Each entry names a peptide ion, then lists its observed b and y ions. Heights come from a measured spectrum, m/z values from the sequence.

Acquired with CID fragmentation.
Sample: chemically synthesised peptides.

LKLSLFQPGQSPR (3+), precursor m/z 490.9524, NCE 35
984.59;5 (b9)
916.46;1 (y8)
830.51;262 (b7)
769.40;19 (y7)
702.45;170 (b6)
679.38;19 (y12 2+)
648.87;2 (b12 2+)
641.34;999 (y6)
615.34;109 (y11 2+)
600.34;6 (b11 2+)
558.79;18 (y10 2+)
556.83;47 (b10 2+)
555.39;65 (b5)
544.28;56 (y5)
515.28;14 (y9 2+)
487.26;15 (y4)
464.29;16 (b8 2+)
458.74;54 (y8 2+)
442.30;34 (b4)
415.76;662 (b7 2+)
385.20;102 (y7 2+)
359.20;82 (y3)
355.27;18 (b3)
351.73;19 (b6 2+)
321.17;659 (y6 2+)
278.20;4 (b5 2+)
272.65;16 (y5 2+)
272.17;16 (y2)
244.13;11 (y4 2+)
242.19;75 (b2)
180.11;2 (y3 2+)
178.14;2 (b3 2+)
175.12;8 (y1)

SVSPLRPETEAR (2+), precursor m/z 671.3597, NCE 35
1254.68;1 (y11)
1167.60;123 (b11)
1155.61;6 (y10)
1096.56;999 (b10)
1068.58;101 (y9)
971.53;1 (y8)
967.52;38 (b9)
866.47;256 (b8)
858.44;11 (y7)
737.43;19 (b7)
702.34;244 (y6)
640.38;181 (b6)
605.29;18 (y5)
584.30;29 (b11 2+)
578.31;91 (y10 2+)
548.79;39 (b10 2+)
534.79;94 (y9 2+)
486.27;20 (y8 2+)
484.28;20 (b5)
484.26;20 (b9 2+)
476.25;164 (y4)
429.73;20 (y7 2+)
375.20;8 (y3)
371.19;11 (b4)
369.22;11 (b7 2+)
351.67;8 (y6 2+)
274.14;13 (b3)
246.16;469 (y2)

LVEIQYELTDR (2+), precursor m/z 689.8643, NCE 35
1265.64;12 (y10)
1204.61;47 (b10)
1166.57;782 (y9)
1089.58;117 (b9)
1037.53;548 (y8)
988.53;192 (b8)
924.44;933 (y7)
875.45;197 (b7)
796.38;999 (y6)
746.41;234 (b6)
633.32;551 (y10 2+)
633.32;551 (y5)
583.79;510 (y9 2+)
583.34;510 (b5)
519.27;27 (y8 2+)
504.28;368 (y4)
462.72;36 (y7 2+)
455.29;222 (b4)
398.70;6 (y6 2+)
391.19;324 (y3)
342.20;372 (b3)
290.15;131 (y2)
213.16;175 (b2)

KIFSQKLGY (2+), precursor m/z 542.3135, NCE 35
955.52;394 (y8)
902.55;100 (b8)
845.52;128 (b7)
842.44;999 (y7)
732.44;189 (b6)
695.37;261 (y6)
608.34;67 (y5)
604.35;174 (b5)
480.28;118 (y4)
478.27;10 (y8 2+)
476.29;31 (b4)
451.78;423 (b8 2+)
423.27;195 (b7 2+)
421.72;11 (y7 2+)
389.25;99 (b3)
352.19;46 (y3)
348.19;5 (y6 2+)
304.67;2 (y5 2+)
242.19;103 (b2)
240.64;3 (y4 2+)
239.10;112 (y2)
182.08;147 (y1)

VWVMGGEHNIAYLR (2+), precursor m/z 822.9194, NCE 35
1470.72;191 (b13)
1359.68;141 (y12)
1357.64;82 (b12)
1260.62;308 (y11)
1194.57;110 (b11)
1129.57;542 (y10)
1123.54;97 (b10)
1072.55;285 (y9)
1015.53;109 (y8)
1010.45;110 (b9)
896.41;118 (b8)
886.49;282 (y7)
773.39;278 (y13 2+)
759.35;260 (b7)
749.43;320 (y6)
735.86;34 (b13 2+)
680.35;999 (y12 2+)
679.32;45 (b12 2+)
635.39;97 (y5)
630.81;280 (y11 2+)
597.79;10 (b11 2+)
573.29;69 (b5)
565.29;131 (y10 2+)
562.27;52 (b10 2+)
536.78;75 (y9 2+)
522.30;205 (y4)
516.26;64 (b4)
508.27;17 (y8 2+)
451.27;133 (y3)
443.75;44 (y7 2+)
385.22;200 (b3)
288.20;75 (y2)
286.15;124 (b2)

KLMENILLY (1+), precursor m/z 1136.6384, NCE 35
1008.54;4 (y8)
955.56;999 (b8)
895.46;1 (y7)
842.48;341 (b7)
764.42;6 (y6)
729.40;200 (b6)
635.38;4 (y5)
616.31;20 (b5)
521.33;6 (y4)
502.27;28 (b4)
373.23;12 (b3)

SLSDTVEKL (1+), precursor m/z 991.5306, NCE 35
904.50;18 (y8)
860.44;497 (b8)
791.41;750 (y7)
732.34;999 (b7)
704.38;448 (y6)
603.30;663 (b6)
589.36;871 (y5)
504.23;423 (b5)
488.31;299 (y4)
403.18;318 (b4)
389.24;345 (y3)
288.16;25 (b3)

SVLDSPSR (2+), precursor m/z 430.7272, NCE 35
773.42;1 (y7)
686.34;7 (b7)
674.35;999 (y6)
599.30;7 (b6)
561.26;284 (y5)
502.25;43 (b5)
446.24;129 (y4)
415.22;93 (b4)
387.21;14 (y7 2+)
359.20;66 (y3)
337.68;117 (y6 2+)
300.19;115 (b3)
262.15;9 (y2)
223.62;2 (y4 2+)
187.11;383 (b2)
175.12;21 (y1)

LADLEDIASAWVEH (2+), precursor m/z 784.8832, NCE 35
1455.68;4 (y13)
1413.69;26 (b13)
1384.64;70 (y12)
1284.65;62 (b12)
1269.61;57 (y11)
1185.58;232 (b11)
1156.53;319 (y10)
1027.48;486 (y9)
999.50;224 (b10)
928.46;164 (b9)
912.46;212 (y8)
841.43;444 (b8)
799.37;960 (y7)
770.39;512 (b7)
728.34;999 (y13 2+)
728.34;999 (y6)
692.82;34 (y12 2+)
657.31;245 (b6)
641.30;373 (y5)
635.31;6 (y11 2+)
578.77;10 (y10 2+)
570.27;600 (y4)
542.28;150 (b5)
514.25;35 (y9 2+)
413.24;53 (b4)
384.19;215 (y3)
300.16;96 (b3)
285.12;39 (y2)